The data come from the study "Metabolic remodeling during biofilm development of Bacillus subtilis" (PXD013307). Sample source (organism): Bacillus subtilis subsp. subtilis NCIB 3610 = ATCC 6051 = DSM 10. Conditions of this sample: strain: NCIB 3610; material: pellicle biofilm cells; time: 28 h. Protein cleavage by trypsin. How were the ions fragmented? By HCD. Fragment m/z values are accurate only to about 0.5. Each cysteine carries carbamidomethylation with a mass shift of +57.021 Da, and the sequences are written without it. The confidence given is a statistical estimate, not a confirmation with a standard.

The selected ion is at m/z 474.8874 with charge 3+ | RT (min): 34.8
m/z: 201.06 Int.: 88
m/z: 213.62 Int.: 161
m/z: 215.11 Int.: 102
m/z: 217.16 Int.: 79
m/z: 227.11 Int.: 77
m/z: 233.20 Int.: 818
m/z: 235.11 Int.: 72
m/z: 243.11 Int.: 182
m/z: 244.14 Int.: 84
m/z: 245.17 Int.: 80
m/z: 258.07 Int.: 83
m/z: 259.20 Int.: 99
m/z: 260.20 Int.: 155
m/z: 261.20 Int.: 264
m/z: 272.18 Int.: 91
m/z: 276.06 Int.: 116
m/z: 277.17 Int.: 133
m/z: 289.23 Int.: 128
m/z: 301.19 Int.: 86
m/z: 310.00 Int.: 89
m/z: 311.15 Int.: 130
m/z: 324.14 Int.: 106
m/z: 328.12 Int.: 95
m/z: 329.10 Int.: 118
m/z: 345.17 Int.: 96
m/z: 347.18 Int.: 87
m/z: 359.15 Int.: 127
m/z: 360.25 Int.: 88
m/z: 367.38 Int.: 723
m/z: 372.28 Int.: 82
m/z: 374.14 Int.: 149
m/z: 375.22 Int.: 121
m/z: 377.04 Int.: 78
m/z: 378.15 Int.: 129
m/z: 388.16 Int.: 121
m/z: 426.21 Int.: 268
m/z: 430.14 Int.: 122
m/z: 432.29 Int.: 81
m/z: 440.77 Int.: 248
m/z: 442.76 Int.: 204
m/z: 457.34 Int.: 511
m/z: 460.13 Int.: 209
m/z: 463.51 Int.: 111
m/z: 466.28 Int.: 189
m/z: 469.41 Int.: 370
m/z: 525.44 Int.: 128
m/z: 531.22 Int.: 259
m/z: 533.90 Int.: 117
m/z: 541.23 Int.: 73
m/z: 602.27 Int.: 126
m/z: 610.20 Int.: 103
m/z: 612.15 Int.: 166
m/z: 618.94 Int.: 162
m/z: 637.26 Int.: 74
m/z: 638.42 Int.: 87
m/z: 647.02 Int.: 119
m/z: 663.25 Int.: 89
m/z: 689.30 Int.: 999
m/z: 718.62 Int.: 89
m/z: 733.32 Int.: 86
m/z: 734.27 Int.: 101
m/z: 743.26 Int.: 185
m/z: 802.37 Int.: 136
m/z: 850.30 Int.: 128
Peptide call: WGIWHMADHNR, almost certain, 99%
Elemental formula: C64H87N21O15S
Theoretical neutral mass: 1421.6411 Da
Mass error: -0.5 ppm
Backbone bonds with an ion: 8 of 10
Protein match: Uncharacterized protein YkkA (ykkA, P49854)
Protein positions: 143-153
Neutral mass: 1421.640 Da
Stretches of unproven order: G2-I3, N10-R11
Assigned peaks: 426.21 = y(3) | 440.77 = y(7)^2 | 743.26 = y(6) | 612.15 = y(5) | 618.94 = y(10)^2 | 289.23 = y(2) | 329.10 = a(3) | 533.90 = y(8)^2 | 372.28 = y(6)^2 | 227.11 = b(2)-NH3 | 541.23 = y(4)